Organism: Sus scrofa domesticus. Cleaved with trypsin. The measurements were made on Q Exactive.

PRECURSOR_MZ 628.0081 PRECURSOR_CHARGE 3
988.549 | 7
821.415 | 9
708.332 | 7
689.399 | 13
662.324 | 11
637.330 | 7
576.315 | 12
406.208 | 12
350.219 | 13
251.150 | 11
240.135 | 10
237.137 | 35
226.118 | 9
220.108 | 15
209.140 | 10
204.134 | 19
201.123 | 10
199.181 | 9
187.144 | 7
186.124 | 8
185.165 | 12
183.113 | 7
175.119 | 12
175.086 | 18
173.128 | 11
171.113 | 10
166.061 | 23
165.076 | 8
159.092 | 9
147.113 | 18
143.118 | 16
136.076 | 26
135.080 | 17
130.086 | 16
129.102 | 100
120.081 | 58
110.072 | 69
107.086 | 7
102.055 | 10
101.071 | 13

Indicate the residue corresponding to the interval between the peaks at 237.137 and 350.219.
A gap of 113.082 fits leucine or isoleucine (L/I), residue mass 113.084.

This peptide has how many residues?
A total of 17 residues.

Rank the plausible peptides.
VHLSAEEKEAVLGLW[+15.9949]GK (fairly confident, 90%)

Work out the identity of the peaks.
{"y1-H2O": 129.102, "imm. H": 110.072, "b2": 237.137, "y2": 204.134, "y1": 147.113, "y1-NH3": 130.086, "b3": 350.219, "y6": 689.399, "y3": 406.208, "y5": 576.315, "a2": 209.140, "imm. E": 102.055, "imm. W": 159.092, "y2-H2O": 186.124, "y9": 988.549, "b6": 637.330}

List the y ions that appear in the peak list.
y1, y2, y3, y5, y6 and y9.

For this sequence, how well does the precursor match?
Expected m/z 628.0071; deviation +1.5 ppm.